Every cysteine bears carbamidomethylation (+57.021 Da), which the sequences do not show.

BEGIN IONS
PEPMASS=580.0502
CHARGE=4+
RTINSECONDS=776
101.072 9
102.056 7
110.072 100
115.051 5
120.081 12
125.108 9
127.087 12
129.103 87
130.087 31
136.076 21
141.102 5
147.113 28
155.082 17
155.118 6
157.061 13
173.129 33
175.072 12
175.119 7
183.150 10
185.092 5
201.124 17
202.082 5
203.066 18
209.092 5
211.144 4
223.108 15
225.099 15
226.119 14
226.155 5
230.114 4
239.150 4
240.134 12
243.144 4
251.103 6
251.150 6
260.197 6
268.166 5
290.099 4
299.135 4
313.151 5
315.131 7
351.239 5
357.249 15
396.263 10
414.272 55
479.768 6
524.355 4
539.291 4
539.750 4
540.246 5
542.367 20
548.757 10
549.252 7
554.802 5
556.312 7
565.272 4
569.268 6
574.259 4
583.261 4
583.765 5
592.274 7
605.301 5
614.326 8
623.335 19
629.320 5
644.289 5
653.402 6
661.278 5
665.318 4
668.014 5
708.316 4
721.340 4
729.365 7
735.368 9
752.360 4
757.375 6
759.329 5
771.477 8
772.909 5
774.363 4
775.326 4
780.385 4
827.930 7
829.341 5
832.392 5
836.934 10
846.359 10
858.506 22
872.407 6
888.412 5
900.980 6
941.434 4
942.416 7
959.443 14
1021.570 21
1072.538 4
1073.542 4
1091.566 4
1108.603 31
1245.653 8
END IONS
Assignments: 110.072 is H immonium; 129.103 is y1-H2O; 414.272 is y4; 173.129 is a2; 1108.603 is y10; 130.087 is y1-NH3; 147.113 is y1; 858.506 is y8; 136.076 is Y immonium; 1021.570 is y9; 542.367 is y5; 623.335 is y11^2; 203.066 is SD internal; 201.124 is b2; 155.082 is GP internal; 223.108 is SY-CO internal; 357.249 is y3; 225.099 is HS internal; 959.443 is b9; 175.072 is SD-CO internal; 127.087 is GP-CO internal; 396.263 is y4-H2O; 183.150 is PL-CO internal; 836.934 is y15^2; 101.072 is Q immonium; 735.368 is y20^3; 614.326 is y11-H2O^2; 771.477 is y7; 1245.653 is y11; 102.056 is E immonium; 827.930 is y15-H2O^2; 942.416 is b9-NH3; 315.131 is ENA internal; 251.150 is LH internal; 260.197 is y2; 900.980 is y16^2; 653.402 is y6-NH3; 251.103 is SY internal; 668.014 is y18^3; 554.802 is y10^2; 605.301 is b11^2; 202.082 is SN internal; 268.166 is GPL internal; 888.412 is b8; 1073.542 is b10 M+1; 721.340 is b13-H2O^2; 290.099 is SDS internal; 941.434 is b9-H2O; 230.114 is TQ internal; 243.144 is NK internal; 211.144 is PL internal; 1072.538 is b10; 774.363 is b7; 1091.566 is y10-NH3
Match: LSDSNKENALHSYSTQKGPLK (near certain)
PTMs: none
Share of listed intensity explained: 74%
Bonds covered: 18 of 20
From protein: TRIO and F-actin-binding protein (TRIOBP, Q9H2D6)
Location: 1897-1917
Species: Homo sapiens
Neutral mass: 2316.172 Da
Order not fixed by the main ion series: S4-N5, T15-Q16

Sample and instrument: The sample under study is from Homo sapiens. Protease: trypsin. MS/MS fragmentation: HCD.